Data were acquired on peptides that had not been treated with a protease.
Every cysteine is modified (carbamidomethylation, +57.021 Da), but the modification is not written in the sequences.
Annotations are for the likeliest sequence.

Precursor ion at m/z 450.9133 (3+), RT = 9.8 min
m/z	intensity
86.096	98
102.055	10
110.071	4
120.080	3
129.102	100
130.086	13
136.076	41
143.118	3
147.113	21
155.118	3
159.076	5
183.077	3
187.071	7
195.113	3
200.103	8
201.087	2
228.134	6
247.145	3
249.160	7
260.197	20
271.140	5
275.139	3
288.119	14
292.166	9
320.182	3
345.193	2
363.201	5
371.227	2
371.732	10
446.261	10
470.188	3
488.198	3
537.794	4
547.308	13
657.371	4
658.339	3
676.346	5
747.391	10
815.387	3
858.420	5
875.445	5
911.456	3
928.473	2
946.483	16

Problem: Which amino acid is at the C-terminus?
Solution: Lysine, written K.

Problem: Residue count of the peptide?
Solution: It has 12 residues.

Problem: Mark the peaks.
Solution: 147.113 (y1), 260.197 (y2), 446.261 (y4), 547.308 (y5), 676.346 (y6), 747.391 (y7), 875.445 (y8), 946.483 (y9), 537.794 (y10++), 129.102 (y1-H2O), 130.086 (y1-NH3), 371.227 (y3-H2O), 658.339 (y6-H2O), 858.420 (y8-NH3), 928.473 (y9-H2O), 657.371 (b6-H2O), 249.160 (a2), 159.076 (int TG), 183.077 (int AE-H2O), 187.071 (int GE), 200.103 (int AQ), 201.087 (int AE), 271.140 (int AQA), 288.119 (int ETG), 292.166 (int YK), 363.201 (int YKA), 86.096 (immonium L/I), 102.055 (immonium E), 136.076 (immonium Y)

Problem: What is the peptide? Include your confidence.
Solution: IYKAQAETGEIK
Probability: 99%